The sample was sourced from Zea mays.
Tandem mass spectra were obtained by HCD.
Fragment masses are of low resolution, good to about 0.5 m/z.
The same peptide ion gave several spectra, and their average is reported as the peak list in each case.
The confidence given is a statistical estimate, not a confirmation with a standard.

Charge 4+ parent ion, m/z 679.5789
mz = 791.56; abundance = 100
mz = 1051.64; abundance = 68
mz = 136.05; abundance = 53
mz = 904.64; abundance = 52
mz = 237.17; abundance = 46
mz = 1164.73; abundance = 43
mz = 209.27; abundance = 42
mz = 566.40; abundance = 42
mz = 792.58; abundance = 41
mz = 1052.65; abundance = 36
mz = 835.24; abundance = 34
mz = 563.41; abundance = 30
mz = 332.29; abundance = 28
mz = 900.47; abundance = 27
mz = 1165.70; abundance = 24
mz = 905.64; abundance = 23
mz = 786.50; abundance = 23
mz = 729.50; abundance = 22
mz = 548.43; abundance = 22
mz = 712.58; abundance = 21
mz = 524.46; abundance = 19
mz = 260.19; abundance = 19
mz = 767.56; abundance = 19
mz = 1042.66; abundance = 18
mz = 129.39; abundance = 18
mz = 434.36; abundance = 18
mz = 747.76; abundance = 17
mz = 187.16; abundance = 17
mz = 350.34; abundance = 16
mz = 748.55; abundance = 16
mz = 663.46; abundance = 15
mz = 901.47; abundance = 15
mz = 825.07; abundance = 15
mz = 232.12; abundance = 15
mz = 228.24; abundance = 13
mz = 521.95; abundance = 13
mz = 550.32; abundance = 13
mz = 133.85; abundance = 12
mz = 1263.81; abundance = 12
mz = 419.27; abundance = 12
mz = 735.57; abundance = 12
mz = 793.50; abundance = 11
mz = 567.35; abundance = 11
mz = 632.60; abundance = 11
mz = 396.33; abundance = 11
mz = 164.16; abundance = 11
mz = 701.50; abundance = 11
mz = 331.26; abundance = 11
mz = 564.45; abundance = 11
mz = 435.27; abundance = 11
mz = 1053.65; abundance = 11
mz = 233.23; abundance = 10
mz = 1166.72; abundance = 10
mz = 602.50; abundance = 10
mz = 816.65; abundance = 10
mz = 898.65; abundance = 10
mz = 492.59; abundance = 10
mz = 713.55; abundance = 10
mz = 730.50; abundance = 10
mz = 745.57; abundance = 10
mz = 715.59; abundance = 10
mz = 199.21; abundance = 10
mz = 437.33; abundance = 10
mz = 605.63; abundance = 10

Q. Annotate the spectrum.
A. 434.36 -> y3 +MRK, 563.41 -> y4 +E, 396.33 -> y6++ +LD, 904.64 -> y7 +I, 1051.64 -> y8 +F, 1164.73 -> y9 +L, 1263.81 -> y10 +V, 632.60 -> y10++, 712.58 -> y11++ +C[+57.0215], 835.24 -> y14++ +SSA, 237.17 -> b2 +HV, 350.34 -> b3 +L, 437.33 -> b4 +S, 566.40 -> b5 +E, 729.50 -> b6 +Y, 786.50 -> b7 +G, 900.47 -> b8 +N, 524.46 -> b9++ +M[+15.9949], 332.29 -> b3-H2O, 419.27 -> b4-H2O, 548.43 -> b5-H2O, 602.50 -> b11-H2O++, 767.56 -> b14-H2O++, 209.27 -> a2, 701.50 -> a6, 791.56 -> y6 or y13++, 136.05 -> Y immonium, 564.45 -> y4 isotope, 567.35 -> b5 isotope, 730.50 -> b6 isotope, 901.47 -> b8 isotope, 905.64 -> y7 isotope, 1052.65 -> y8 isotope, 1165.70 -> y9 isotope

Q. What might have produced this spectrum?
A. HVLSEYGNM[+15.9949]SSAC[+57.0215]VLFILDEMRK 0.99

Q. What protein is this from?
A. Chalcone synthase WHP1 (WHP1, P24824), residues 332 to 354; number of other genes with the same peptide: 1.